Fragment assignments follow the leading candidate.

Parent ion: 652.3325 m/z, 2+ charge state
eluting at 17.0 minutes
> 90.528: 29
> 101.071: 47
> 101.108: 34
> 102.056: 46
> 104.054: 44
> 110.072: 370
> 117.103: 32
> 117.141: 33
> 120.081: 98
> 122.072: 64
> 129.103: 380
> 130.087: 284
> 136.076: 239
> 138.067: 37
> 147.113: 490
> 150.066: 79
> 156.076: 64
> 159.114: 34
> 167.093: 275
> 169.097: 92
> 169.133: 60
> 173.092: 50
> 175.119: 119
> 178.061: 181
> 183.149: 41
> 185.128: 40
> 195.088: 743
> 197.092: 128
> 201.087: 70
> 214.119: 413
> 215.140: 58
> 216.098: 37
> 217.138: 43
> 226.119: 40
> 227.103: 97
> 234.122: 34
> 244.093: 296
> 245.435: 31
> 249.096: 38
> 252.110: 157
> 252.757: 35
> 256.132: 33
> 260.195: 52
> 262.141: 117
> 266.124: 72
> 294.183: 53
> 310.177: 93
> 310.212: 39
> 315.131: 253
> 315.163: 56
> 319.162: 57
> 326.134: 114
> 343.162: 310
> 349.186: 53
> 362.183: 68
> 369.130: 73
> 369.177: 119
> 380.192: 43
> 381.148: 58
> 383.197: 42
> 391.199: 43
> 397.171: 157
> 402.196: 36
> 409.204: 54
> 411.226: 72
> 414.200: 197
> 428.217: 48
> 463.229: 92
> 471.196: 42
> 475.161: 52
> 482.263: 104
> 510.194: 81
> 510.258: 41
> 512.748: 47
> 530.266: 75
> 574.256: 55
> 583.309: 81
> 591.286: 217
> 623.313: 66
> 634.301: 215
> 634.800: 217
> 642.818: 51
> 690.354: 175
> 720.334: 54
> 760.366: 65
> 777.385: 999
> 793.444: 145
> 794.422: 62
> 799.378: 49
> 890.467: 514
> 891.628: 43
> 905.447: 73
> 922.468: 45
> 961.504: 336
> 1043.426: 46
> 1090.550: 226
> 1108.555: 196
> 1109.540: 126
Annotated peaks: 175.119 = y1 +R, 349.186 = y3 +SS, 463.229 = y4 +N, 591.286 = y5 +Q, 690.354 = y6 +V, 777.385 = y7 +S, 890.467 = y8 +I, 961.504 = y9 +A, 1090.550 = y10 +E, 214.119 = b2 +VN, 343.162 = b3 +E, 414.200 = b4 +A, 574.256 = y5-NH3, 760.366 = y7-NH3, 380.192 = y7-H2O^2, 197.092 = b2-NH3, 326.134 = b3-NH3, 397.171 = b4-NH3, 510.258 = b5-NH3, 315.163 = a3, 315.131 = int NEA, 428.217 = int NEAI, 101.071 = Q immonium, 102.056 = E immonium
Sequences that fit:
1. VNEAISVQNSSR, 0.99
PTMs: none | Precursor error: -1.8 ppm | Bonds covered: 9 of 11 | Neutral mass: 1302.650 Da

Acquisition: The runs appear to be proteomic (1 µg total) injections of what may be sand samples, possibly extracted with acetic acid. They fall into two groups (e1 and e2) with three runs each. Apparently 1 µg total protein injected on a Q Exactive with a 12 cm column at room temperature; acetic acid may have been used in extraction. The peptides result from digestion with trypsin. Fragmentation | HCD.